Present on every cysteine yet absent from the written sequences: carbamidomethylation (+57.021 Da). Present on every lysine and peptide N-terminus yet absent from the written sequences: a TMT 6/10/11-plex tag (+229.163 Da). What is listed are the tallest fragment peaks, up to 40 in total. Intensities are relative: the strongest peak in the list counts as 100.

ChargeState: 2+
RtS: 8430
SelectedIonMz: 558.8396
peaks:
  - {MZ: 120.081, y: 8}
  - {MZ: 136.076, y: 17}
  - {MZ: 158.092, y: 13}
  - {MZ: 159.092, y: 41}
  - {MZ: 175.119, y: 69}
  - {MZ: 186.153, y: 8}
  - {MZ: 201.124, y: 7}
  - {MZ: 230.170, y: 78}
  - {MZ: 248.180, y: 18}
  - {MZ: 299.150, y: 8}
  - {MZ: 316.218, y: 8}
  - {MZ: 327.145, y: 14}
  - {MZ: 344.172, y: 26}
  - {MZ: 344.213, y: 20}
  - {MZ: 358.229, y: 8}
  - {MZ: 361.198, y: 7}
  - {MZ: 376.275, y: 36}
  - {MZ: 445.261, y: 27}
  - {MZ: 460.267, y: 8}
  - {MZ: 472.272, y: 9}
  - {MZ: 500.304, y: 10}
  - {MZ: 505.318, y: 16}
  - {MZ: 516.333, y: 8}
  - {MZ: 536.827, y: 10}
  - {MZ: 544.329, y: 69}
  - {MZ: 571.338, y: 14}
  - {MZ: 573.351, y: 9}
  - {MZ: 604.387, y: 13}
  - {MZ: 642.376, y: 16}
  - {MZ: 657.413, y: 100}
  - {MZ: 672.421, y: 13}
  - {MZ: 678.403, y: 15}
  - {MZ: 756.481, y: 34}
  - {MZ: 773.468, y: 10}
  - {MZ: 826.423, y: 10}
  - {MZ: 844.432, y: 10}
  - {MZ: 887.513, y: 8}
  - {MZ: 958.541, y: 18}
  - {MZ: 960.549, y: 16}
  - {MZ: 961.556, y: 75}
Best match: NTVLVWR (high)
Modifications: only the fixed ones | Chemical formula: C49[13C]4H86N13[15N]O12 | Calculated monoisotopic mass: 1115.6654 Da | Error: -0.7 ppm | Share of listed intensity explained: 61% | Bonds covered: 6 of 6 | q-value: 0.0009 | Source protein: Platelet-derived growth factor C (PDGFC, Q9NRA1) | Position in protein: 70-76
Peak assignments: y1 (175.119); y2 (361.198); y3 (460.267); y4 (573.351); y5 (672.421); y6 (773.468); b1 (344.213); b2 (445.261); b3 (544.329); b4 (657.413); b5 (756.481); y1-NH3 (158.092); y2-NH3 (344.172); a1 (316.218); a3 (516.333); TV internal (201.124); immonium W (159.092); whole tag (230.170)

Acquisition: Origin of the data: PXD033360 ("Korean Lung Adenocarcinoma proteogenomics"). The material is from Homo sapiens. Sample conditions: material: lung tissue; clinical group: never-smoker lung adenocarcinoma without EGFR or ALK alteration; extract: tryptic peptides, high-pH reversed-phase fraction, global proteome; fraction: 14. Proteolysis: trypsin. Fragmentation was carried out by HCD, with Q Exactive as the instrument.